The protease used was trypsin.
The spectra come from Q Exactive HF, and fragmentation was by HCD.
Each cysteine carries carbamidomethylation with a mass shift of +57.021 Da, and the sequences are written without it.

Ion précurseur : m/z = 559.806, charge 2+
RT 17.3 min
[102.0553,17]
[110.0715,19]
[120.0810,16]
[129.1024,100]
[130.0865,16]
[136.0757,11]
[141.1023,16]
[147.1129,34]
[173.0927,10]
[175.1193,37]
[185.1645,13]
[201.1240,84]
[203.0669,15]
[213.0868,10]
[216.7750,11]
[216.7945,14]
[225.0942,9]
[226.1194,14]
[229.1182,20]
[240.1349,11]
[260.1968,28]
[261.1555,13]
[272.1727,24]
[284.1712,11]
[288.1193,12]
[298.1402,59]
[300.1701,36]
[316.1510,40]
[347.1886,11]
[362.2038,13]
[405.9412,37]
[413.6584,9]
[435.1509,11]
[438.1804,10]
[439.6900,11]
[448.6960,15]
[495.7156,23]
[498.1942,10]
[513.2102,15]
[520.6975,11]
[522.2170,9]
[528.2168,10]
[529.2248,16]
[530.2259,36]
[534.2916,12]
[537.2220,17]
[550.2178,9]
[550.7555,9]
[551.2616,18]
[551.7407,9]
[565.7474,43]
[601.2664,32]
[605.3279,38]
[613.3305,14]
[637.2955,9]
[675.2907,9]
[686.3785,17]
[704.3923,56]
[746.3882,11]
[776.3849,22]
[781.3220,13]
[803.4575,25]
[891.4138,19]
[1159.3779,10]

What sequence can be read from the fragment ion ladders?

The neutral mass of the precursor (m/z 559.806, 2+) is 1117.597 Da.

y ladder from the C-terminus, baseline water + proton = 19.018:
y1 147.1129: +128.0951 = K
y2 261.1555: +114.0426 = N
y3 362.2038: +101.0483 = T
y5 534.2916: +172.0878 = maybe A + T; order not shown
y6 605.3279: +71.0363 = A
y7 704.3923: +99.0644 = V
y8 803.4575: +99.0652 = V
Gap from the last y ion to MH+: 315.15 = an unresolved gap

b series read N-terminus first; origin at a proton (1.007):
b2 203.0669: +202.0596 = maybe A + M, or D + S; order not shown
b3 316.1510: +113.0841 = L/I
b 686.3785: +370.2275 = an unresolved gap

Joining the ladders at b 686.3785 and y 534.2916: 101.06 = T
Joining the ladders at b 686.3785 and y 362.2038: 71.03 = A

Combined: (202.0596 Da)LVVATATNK. These steps give only the mass of each gap. Mass does not tell L from I, so L stands for either.

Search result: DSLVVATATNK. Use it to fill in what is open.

Gap 202.0596 -> DS (202.059)
Calculated mass 1117.598 Da; observed 1117.597 Da.

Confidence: secure
Peaks accounted for:
129.10: y(1)-H2O
130.09: y(1)-NH3
147.11: y(1)
203.07: b(2)
261.16: y(2)
298.14: b(3)-H2O
316.15: b(3)
362.20: y(3)
534.29: y(5)
605.33: y(6)
686.38: b(7)
704.39: y(7)
803.46: y(8)